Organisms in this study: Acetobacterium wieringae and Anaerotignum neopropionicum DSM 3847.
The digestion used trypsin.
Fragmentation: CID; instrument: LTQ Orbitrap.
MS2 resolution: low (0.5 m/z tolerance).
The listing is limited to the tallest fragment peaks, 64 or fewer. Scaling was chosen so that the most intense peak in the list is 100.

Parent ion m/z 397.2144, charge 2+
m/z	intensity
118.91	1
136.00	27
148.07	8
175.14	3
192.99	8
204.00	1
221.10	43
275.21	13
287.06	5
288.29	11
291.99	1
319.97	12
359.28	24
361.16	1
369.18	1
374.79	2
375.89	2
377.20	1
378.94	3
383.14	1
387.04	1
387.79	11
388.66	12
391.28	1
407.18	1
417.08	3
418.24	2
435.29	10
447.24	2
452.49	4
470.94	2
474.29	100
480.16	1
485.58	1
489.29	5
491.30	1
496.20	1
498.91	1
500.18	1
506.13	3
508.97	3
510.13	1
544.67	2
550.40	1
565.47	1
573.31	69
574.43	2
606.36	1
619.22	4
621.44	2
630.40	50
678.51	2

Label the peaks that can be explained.
175.14 y1+, 288.29 y2+, 359.28 y3+, 474.29 y4+, 573.31 y5+, 630.40 y6+, 221.10 b2+, 435.29 b4+, 506.13 b5+, 619.22 b6+, 417.08 b4-H2O+, 192.99 a2+, 574.43 y5+ M+1

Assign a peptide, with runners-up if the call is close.
YGVDAIR (0.90) / YGVDALR (0.10)

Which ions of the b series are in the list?
b2, b4, b5 and b6.

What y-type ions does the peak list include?
y1, y2, y3, y4, y5 and y6.